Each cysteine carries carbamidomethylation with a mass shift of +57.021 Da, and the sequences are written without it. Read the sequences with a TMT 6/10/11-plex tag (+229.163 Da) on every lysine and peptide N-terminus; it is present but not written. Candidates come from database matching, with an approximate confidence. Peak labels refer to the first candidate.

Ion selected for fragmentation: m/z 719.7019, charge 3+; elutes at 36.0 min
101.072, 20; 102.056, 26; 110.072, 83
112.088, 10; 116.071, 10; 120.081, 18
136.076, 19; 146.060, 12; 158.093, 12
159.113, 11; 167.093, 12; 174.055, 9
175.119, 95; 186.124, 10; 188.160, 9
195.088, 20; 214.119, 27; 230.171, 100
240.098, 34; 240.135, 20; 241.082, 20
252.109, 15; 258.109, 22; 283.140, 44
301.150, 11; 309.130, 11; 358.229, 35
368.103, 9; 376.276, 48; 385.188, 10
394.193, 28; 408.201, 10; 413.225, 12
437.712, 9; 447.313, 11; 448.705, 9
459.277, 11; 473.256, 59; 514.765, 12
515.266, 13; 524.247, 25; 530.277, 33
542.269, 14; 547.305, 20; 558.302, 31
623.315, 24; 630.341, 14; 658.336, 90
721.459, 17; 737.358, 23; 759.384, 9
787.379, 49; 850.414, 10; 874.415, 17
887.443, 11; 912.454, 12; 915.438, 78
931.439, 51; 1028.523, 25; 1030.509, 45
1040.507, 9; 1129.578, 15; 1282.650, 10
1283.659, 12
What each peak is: [(101.072, "imm. Q"), (102.056, "imm. E"), (110.072, "imm. H"), (112.088, "imm. R-NH3"), (120.081, "imm. F"), (158.093, "y1-NH3"), (167.093, "GH-CO internal"), (175.119, "y1"), (186.124, "NV-CO internal"), (195.088, "GH internal"), (214.119, "NV internal"), (230.171, "whole tag"), (240.098, "QE-H2O internal"), (252.109, "HN internal"), (258.109, "QE internal"), (283.140, "NVS-H2O internal"), (301.150, "NVS internal"), (309.130, "GHN internal"), (358.229, "b1"), (408.201, "VGHN internal"), (437.712, "y7^2"), (473.256, "b2"), (524.247, "y4"), (530.277, "b3"), (623.315, "y5"), (630.341, "a4"), (658.336, "b4"), (737.358, "y6"), (759.384, "b12-NH3^2"), (787.379, "b5"), (874.415, "y7"), (887.443, "a6"), (915.438, "b6"), (931.439, "y8"), (1028.523, "b7"), (1030.509, "y9"), (1129.578, "y10")]
Assignment: QDGQEQLVVGHNVSFDR
Confidence: confident, 99%
Mass error: +1.2 ppm; Share of listed intensity explained: 75%; Species: Mus musculus

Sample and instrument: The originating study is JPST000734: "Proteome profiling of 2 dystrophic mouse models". Sample origin: Mus musculus. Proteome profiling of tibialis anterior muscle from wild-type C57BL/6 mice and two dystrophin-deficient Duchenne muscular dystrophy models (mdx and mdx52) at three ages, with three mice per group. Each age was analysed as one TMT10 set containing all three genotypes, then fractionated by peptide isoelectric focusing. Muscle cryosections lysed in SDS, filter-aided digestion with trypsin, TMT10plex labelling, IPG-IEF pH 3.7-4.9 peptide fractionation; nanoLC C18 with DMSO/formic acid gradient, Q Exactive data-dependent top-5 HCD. Recorded for this sample: strain: C57BL/6 background; material: tibialis anterior muscle; health: mixed: healthy and Duchenne muscular dystrophy models; multiplexed genotypes: wild type, mdx, mdx52 (3 mice each); fraction: IEF fraction 45. enzyme=trypsin. Note that the data were acquired on Q Exactive with HCD fragmentation.